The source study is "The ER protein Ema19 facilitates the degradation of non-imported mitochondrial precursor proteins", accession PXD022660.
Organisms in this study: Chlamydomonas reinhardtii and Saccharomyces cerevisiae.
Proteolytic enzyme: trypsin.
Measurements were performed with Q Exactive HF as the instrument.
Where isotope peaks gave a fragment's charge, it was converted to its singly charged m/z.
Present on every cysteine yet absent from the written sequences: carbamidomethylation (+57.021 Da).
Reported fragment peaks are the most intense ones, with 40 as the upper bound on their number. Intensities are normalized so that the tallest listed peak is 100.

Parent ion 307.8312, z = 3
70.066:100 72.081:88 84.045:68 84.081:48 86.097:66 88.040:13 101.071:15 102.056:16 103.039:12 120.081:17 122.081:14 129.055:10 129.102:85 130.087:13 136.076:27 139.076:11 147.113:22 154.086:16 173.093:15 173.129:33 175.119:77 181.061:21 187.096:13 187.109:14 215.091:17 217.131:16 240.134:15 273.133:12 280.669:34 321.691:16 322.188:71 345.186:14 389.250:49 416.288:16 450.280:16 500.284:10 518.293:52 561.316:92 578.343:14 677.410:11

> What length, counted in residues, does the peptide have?
7 residues.

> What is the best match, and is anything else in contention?
EDVQKFR
Probability: 99%

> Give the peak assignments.
72.081  immonium V
84.045  immonium E-H2O
84.081  immonium K-NH3
88.040  immonium D
101.071  immonium Q
102.056  a1
120.081  immonium F
175.119  y1
217.131  y3-NH3²⁺
322.188  y2
450.280  y3
561.316  y4-NH3
578.343  y4
677.410  y5